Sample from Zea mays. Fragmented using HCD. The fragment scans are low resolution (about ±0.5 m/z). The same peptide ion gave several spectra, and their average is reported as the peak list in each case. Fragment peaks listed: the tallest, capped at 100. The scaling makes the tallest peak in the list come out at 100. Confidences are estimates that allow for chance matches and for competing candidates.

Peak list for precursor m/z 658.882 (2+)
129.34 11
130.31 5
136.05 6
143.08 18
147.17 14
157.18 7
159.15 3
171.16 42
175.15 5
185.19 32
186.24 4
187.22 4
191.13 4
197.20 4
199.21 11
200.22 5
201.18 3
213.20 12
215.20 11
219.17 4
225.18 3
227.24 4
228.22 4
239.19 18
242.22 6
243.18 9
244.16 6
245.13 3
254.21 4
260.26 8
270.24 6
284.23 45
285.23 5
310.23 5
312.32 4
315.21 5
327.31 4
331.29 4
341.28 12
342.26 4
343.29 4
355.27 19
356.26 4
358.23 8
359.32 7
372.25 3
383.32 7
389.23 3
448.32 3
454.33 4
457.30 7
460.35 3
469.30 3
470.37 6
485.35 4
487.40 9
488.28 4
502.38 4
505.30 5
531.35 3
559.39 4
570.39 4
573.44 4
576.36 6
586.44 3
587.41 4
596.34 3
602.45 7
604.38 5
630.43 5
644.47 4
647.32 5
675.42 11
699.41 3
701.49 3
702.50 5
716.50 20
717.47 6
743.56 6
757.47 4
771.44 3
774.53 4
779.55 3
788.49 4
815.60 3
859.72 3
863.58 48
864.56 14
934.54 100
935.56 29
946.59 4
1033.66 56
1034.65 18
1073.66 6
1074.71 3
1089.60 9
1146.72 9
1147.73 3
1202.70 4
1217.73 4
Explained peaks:
y1	147.17
y2	260.26
y4	487.40
y5	602.45
y6	716.50
y7	863.58
y8	934.54
y9	1033.66
y10	1146.72
y11	1217.73
b2	171.16
b3	284.23
b4	383.32
b5	454.33
y2-H2O	242.22
y2-NH3	243.18
y3-H2O	341.28
y4-NH3	470.37
y6-NH3	699.41
a2	143.08
a4	355.27
a6	573.44
y6 iso1	717.47
y7 iso1	864.56
y8 iso1	935.56
y9 iso1	1034.65
y10 iso1	1147.73
Leading candidate: VAIVAFNDQVIK - 99%
Bond coverage: 10 of 11 | Residues the ladder does not order: Q9-V10